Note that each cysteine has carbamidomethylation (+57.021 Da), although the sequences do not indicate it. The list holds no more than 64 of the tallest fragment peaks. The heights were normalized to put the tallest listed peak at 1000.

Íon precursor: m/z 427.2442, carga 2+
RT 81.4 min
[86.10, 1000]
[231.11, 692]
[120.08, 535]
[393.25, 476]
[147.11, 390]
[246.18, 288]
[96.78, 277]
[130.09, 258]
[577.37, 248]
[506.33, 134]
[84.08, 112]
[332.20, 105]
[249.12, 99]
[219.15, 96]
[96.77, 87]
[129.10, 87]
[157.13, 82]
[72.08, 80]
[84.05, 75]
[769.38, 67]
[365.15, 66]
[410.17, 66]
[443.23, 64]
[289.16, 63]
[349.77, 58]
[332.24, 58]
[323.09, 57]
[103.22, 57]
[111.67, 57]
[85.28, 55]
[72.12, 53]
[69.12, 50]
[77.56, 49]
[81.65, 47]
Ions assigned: {"Imm-L/I": 86.10, "Imm-F": 120.08, "y3": 393.25, "y1": 147.11, "y2": 246.18, "y1-NH3": 130.09, "y5": 577.37, "y4": 506.33, "Imm-K-NH3": 84.08, "int(FAL)": 332.20, "a2": 249.12, "y1-H2O": 129.10, "Imm-V": 72.08, "Imm-E-H2O": 84.05, "b4-H2O": 443.23}
Candidate: EFALFVK, 0.99
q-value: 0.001
Source protein: GTP cyclohydrolase 1 type 2 homolog (yqfO, P54472)
Residues: 259-265
Measured neutral mass: 852.474 Da
Residues the ladder does not order: E1-F2

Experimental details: Species in the dataset: Escherichia coli and Bacillus subtilis subsp. subtilis 6051-HGW. The sample: strain: ATCC 6051; material: cells; medium: Bacillus minimal medium with glucose; treatment: glucose-2-13C labeling; dose: 0% 13C2 glucose (natural abundance). Proteins were digested with trypsin. Note that the data were acquired on Q Exactive Plus with HCD fragmentation.